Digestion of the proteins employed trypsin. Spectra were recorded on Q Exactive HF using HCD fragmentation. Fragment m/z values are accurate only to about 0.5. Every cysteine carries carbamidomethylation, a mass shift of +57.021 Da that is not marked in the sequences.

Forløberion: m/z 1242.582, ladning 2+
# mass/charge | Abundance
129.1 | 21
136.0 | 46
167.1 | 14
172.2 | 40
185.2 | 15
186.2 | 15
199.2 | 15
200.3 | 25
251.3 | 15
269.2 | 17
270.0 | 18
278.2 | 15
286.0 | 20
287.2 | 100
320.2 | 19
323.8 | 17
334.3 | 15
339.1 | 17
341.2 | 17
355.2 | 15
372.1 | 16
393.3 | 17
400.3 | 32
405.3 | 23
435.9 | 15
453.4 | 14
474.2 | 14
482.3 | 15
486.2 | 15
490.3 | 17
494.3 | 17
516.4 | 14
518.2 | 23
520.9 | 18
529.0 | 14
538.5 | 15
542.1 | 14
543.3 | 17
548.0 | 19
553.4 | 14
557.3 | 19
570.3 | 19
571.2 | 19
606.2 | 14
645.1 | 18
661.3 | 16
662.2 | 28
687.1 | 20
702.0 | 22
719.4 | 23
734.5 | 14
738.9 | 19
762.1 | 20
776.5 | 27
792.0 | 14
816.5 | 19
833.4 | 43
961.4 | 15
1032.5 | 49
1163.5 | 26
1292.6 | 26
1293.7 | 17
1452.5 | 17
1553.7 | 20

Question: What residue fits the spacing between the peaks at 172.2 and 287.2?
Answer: The spacing comes out at 115.0. That corresponds to aspartate (D), residue mass 115.0.

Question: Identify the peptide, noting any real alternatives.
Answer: NGDIVGYLVTCEMAQGGGPATAFR - 0.99

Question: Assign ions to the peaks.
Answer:
  393.3 y3
  494.3 y4
  776.5 y8
  833.4 y9
  961.4 y10
  1163.5 y12
  1292.6 y13
  1553.7 y15
  172.2 b2
  287.2 b3
  400.3 b4
  816.5 y9-17
  270.0 b3-17
  482.3 b5-17
  719.4 b7 or y7
  1032.5 y11 or b10
  1452.5 y14 or b13
  136.0 immonium Y
  1293.7 y13 iso1

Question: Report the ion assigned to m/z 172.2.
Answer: The ion b2 gives the peak at m/z 172.2; it corresponds to the first 2 residues (NG), charge 1+.

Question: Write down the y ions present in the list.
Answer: y3, y4, y8, y9, y10, y12, y13 and y15.